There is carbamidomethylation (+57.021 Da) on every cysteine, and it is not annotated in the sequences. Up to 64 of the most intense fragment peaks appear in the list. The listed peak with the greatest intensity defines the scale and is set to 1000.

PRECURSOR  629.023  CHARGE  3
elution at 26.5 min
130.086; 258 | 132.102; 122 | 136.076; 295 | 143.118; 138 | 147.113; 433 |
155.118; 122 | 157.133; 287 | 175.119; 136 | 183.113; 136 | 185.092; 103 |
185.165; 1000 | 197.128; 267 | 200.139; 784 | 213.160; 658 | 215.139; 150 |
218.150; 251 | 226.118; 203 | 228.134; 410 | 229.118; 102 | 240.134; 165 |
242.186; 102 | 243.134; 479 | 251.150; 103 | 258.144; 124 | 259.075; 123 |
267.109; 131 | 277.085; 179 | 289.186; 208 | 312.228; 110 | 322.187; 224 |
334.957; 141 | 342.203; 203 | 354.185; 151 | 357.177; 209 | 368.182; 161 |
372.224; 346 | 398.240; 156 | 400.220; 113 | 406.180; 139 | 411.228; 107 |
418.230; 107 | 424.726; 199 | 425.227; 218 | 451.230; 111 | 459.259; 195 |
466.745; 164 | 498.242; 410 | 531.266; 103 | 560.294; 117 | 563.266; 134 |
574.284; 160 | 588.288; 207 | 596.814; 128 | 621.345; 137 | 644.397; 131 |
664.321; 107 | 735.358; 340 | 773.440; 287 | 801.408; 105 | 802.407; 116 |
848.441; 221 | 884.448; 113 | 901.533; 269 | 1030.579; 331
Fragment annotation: 147.11 y1 +K; 372.22 y3 +PQ; 459.26 y4 +S; 574.28 y5 +D; 801.41 y7 +QV; 531.27 y9^2 +IM[Oxidation]; 213.16 b2 +IV; 312.23 b3 +V; 130.09 y1-NH3; 258.14 y2-NH3; 884.45 y8-CH4SO; 185.17 a2; 400.22 int(KDGV)
Best candidate: IVVLKDGVIM[Oxidation]QVDSPQK
Posterior probability: 0.99
Next best: none found
Molecular formula: C83H145N21O26S | Theoretical neutral mass: 1884.0390 Da | Explained intensity: 27% | Backbone bonds with an ion: 8 of 16 | Residues whose order the peaks leave open: I1-V2, L4-V8, I9-M10, Q11-V12, P15-Q16

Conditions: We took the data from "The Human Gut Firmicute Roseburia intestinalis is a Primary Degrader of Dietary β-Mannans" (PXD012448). This one is from Roseburia intestinalis L1-82. Experimental condition: strain: L1-82; genome: PRJNA30005; medium: YCFA with 0.5% acetylated galactoglucomannan; time: mid-exponential phase. Protease: trypsin. Acquisition details: instrument Q Exactive, fragmentation HCD.